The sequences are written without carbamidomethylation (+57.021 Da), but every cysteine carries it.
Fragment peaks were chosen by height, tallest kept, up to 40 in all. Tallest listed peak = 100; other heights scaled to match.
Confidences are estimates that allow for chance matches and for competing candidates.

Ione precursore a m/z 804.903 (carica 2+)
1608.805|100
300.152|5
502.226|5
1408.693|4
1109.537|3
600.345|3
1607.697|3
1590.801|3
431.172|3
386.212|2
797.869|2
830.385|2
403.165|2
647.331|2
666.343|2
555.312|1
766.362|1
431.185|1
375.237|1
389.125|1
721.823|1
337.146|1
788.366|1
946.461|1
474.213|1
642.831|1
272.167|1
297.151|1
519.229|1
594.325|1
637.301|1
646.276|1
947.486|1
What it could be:
- SLDDAKAEIEYGLGK: strong, 90%
Monoisotopic mass: 1607.8043 Da
Share of listed intensity explained: 68%
Bond coverage: 5 of 14
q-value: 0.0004
Identified fragments: 431.172 is b4; 647.331 is y12^2; 666.343 is y6; 830.385 is b8; 1408.693 is y13; 1608.805 is precursor

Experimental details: The sample was digested using trypsin.